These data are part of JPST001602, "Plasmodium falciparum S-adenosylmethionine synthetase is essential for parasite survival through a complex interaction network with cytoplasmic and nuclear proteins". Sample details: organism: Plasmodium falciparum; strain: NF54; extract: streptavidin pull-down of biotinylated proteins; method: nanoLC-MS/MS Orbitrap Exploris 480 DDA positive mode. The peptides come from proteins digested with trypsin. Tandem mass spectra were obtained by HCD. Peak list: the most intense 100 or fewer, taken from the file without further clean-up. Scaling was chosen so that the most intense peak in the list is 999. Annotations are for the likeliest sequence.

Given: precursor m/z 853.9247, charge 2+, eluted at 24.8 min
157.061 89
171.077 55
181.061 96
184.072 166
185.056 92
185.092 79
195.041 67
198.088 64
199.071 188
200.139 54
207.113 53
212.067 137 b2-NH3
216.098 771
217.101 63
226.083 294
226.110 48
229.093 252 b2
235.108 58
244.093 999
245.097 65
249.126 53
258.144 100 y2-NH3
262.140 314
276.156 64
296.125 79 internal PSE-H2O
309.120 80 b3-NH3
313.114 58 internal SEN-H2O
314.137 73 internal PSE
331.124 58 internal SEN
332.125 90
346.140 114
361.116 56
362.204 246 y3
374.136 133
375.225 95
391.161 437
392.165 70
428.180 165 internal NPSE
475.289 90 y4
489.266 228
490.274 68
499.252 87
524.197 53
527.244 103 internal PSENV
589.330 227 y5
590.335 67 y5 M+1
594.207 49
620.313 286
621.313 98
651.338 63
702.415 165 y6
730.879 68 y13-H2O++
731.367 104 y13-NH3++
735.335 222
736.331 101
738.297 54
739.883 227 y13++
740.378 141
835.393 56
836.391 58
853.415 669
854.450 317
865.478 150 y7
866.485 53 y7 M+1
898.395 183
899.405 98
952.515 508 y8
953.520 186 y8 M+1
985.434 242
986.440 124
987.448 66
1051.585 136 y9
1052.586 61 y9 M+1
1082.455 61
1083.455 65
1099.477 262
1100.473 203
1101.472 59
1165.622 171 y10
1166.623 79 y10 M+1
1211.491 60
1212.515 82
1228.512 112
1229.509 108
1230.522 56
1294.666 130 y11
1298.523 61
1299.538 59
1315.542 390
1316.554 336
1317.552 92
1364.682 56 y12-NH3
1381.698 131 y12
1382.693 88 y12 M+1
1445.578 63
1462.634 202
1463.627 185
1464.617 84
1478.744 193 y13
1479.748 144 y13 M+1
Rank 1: NNPSENVSYINISQK, very high, 99%
PTMs: none; Elemental formula: C72H115N21O27; Theoretical neutral mass: 1705.8271 Da; Precursor error: +4.5 ppm; Matched intensity: 29%; Bond coverage: 11 of 14; Order not shown by the fragments: S13-K15
Probably co-isolated: NEFSENSYDMNIDK/2 at m/z 853.36, with b2 244.093, y2 262.140, y3 375.225, b3 391.161, y4 489.266, y6 735.335, y7 898.395, y8 985.434, y9 1099.477, y10 1228.512, y11 1315.542